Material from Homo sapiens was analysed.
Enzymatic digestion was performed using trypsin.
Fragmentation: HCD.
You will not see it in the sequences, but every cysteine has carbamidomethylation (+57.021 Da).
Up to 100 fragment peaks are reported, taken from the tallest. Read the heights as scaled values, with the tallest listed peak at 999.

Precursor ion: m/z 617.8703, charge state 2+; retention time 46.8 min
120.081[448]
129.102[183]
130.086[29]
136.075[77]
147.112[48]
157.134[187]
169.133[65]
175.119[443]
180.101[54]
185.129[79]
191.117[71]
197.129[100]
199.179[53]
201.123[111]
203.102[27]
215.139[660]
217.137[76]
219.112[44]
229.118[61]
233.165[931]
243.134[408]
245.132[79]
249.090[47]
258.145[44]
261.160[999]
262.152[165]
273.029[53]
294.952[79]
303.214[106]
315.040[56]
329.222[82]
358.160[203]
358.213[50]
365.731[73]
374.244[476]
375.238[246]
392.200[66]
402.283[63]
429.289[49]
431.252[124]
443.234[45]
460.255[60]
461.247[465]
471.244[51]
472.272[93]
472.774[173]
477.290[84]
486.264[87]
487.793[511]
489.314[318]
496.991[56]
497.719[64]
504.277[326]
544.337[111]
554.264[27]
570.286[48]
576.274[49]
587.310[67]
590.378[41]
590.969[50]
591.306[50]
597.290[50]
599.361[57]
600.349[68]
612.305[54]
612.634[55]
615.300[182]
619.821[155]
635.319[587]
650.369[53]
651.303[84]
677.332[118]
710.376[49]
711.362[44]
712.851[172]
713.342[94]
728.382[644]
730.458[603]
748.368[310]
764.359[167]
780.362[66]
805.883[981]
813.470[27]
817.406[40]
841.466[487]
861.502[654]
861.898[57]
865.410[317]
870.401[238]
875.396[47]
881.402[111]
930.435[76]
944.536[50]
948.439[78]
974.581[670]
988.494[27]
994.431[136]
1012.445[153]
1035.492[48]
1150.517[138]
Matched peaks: imm. F = 120.081, y1 = 175.119, a2 = 233.165, b2 = 261.160, y2 = 303.214, internal LLM = 358.213, y6++ = 365.731, b3 = 374.244, y3 = 402.283, y7++ = 431.252, y8++ = 487.793, y4 = 489.314, y9++ = 544.337, y5-H2O = 599.361, y6 = 730.458, y7 = 861.502, y8 = 974.581
Interpretation: FLLMLQSVKR [99%]
Modifications: none
Error: -0.6 ppm
Bond coverage: 8 of 9
Precursor neutral mass: 1233.726 Da
Order not fixed by the main ion series: L5-Q6